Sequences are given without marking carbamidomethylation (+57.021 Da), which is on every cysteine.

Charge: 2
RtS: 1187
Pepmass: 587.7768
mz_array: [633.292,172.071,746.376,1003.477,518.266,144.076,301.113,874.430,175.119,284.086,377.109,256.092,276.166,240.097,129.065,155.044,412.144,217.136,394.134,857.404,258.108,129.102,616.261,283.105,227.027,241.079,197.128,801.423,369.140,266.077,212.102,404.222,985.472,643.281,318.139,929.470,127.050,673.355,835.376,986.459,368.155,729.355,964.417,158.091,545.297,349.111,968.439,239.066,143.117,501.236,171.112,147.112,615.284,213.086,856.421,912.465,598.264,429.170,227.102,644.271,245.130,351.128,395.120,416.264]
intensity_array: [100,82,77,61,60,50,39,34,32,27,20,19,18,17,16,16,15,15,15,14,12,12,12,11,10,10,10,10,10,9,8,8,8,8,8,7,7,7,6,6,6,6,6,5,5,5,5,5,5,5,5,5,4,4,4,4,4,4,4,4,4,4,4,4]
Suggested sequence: [Carbamyl]-QEQIDNQTR - moderate
Precursor neutral mass: 1173.539 Da
Annotation: 633.292 y5+; 172.071 b1+; 746.376 y6+; 1003.477 y8+; 518.266 y4+; 144.076 a1+; 301.113 b2+; 874.430 y7+; 175.119 y1+; 284.086 b2-NH3+; 276.166 y2+; 240.097 internal EQ-H2O; 412.144 b3-NH3+; 857.404 y7-NH3+; 258.108 internal EQ; 616.261 y5-NH3+; 283.105 b2-H2O+; 404.222 y3+; 985.472 y8-H2O+; 986.459 y8-NH3+; 729.355 y6-NH3+; 158.091 y1-NH3+; 501.236 y4-NH3+; 615.284 y5-H2O+; 856.421 y7-H2O+; 429.170 b3+

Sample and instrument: Species sampled: Homo sapiens. Conditions of this sample: strain: HepG2-NTCP-K7; material: cell extract; time: 5 min; extract: streptavidin bead pull-down, urea elution. The protease used was trypsin. The peptide ions were fragmented by HCD; the mass spectrometer was Orbitrap Exploris 480.